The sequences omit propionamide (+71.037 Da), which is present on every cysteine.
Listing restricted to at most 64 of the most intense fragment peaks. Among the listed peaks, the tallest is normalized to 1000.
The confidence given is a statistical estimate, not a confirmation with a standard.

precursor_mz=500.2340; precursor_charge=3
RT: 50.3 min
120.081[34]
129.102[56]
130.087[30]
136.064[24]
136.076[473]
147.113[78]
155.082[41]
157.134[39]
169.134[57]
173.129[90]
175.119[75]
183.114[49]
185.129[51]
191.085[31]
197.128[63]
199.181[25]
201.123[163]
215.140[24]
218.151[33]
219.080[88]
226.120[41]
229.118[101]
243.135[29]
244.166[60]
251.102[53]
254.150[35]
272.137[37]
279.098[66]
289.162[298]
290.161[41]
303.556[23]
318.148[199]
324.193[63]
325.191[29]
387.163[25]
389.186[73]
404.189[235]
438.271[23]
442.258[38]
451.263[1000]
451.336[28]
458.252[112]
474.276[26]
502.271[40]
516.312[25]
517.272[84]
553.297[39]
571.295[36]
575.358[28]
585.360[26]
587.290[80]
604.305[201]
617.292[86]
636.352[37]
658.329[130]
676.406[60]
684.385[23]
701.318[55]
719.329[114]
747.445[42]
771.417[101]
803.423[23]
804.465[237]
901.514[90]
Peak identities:
- imm Y, 136.08
- y2, 289.16
- y3, 404.19
- y5, 604.31
- b3, 318.15
- y6, 719.33
- b2, 219.08
- b6, 617.29
- y4, 517.27
- y1, 175.12
- b4, 389.19
- y6-H2O, 701.32
- b2-CH4SO, 155.08
- b5, 502.27
- b6-CH4SO, 553.30
- y2-NH3, 272.14
- a2, 191.09
- a5, 474.28
- y3-NH3, 387.16
- b5-CH4SO, 438.27
Best hit: M(ox)AVALDYDSIDNR
Est. probability: 99%
Close rivals: none found
PTMs: oxidation on M1
Error: +2.1 ppm
Intensity explained: 39%
Source protein: Low-density lipoprotein receptor-related protein 2 (LRP2, F1N6H1)
Organism: Bos taurus
Observed mass: 1497.680 Da
Order taken from the database: M1-A2
Probably co-isolated: VPGATMLLAK, charge 2, m/z 500.80; its peaks: y1 147.11, b2 197.13, y2 218.15, b3 254.15, y5 575.36, y6 676.41, y7 747.45, y8 804.47, y9 901.51

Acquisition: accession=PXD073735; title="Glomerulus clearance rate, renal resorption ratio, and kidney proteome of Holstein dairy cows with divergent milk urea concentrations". The sample is from Bos taurus. The protein sample was treated with trypsin for digestion. The peptides were measured on Q Exactive HF.